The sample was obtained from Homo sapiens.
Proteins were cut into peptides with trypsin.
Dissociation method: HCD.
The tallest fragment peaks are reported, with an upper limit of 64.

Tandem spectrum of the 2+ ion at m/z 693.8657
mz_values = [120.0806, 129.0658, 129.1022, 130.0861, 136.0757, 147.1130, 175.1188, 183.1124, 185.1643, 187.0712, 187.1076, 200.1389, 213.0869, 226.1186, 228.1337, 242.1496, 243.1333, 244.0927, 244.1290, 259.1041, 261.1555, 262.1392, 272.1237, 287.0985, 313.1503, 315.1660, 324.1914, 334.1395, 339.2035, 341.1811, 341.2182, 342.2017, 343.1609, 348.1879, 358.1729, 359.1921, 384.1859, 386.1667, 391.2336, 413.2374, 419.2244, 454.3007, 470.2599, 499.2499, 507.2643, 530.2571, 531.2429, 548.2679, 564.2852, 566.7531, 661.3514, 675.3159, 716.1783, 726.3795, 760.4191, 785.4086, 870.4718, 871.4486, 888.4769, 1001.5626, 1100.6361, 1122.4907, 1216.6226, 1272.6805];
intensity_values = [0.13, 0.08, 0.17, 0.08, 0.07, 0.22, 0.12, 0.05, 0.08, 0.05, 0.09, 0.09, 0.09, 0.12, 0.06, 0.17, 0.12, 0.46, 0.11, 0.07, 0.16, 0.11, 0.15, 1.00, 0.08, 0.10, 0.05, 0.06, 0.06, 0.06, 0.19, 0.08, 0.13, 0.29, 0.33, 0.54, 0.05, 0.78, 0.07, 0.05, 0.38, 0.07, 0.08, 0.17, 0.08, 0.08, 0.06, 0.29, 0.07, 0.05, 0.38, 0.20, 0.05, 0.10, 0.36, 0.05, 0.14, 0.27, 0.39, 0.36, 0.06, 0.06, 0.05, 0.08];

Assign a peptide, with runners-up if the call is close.
- (+43.01)-AGDVIQVLEASNK [0.99]

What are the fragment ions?
- 129.1022: y1-H2O
- 130.0861: y1-NH3
- 147.1130: y1
- 200.1389: internal QV-CO
- 228.1337: internal QV
- 242.1496: internal IQ
- 243.1333: internal LE
- 244.1290: y2-NH3
- 259.1041: a3
- 261.1555: y2
- 272.1237: internal GDV
- 287.0985: b3
- 324.1914: internal VLE-H2O
- 341.2182: internal VIQ
- 342.2017: internal VLE
- 348.1879: y3
- 358.1729: a4
- 386.1667: b4
- 413.2374: internal VLEA
- 419.2244: y4
- 454.3007: internal IQVL
- 470.2599: internal QVLE
- 499.2499: b5
- 530.2571: y5-H2O
- 531.2429: y5-NH3
- 548.2679: y5
- 661.3514: y6
- 726.3795: b7
- 760.4191: y7
- 870.4718: y8-H2O
- 871.4486: y8-NH3
- 888.4769: y8
- 1001.5626: y9
- 1100.6361: y10
- 1272.6805: y12

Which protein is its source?
Spermatogenesis-associated protein 13 (SPATA13, Q96N96), residues 170 to 182.